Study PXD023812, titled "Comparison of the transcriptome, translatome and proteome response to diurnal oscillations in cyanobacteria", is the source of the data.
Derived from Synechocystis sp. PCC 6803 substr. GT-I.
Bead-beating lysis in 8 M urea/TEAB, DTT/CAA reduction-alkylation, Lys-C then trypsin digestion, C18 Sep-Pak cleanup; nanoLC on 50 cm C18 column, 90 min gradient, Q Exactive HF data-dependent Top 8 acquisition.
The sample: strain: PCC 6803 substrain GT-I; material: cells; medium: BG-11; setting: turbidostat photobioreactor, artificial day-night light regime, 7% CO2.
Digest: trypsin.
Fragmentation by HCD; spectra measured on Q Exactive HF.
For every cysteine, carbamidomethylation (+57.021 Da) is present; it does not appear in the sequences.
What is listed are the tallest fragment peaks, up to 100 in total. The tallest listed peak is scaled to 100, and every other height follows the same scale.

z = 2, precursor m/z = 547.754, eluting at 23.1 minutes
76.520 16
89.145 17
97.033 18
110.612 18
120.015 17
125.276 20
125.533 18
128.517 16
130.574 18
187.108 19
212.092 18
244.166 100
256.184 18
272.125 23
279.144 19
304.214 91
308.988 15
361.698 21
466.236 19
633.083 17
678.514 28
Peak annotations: 244.166: y2, 272.125: b3, 187.108: a2
Candidate: VDGVYDSDPK
Confidence: low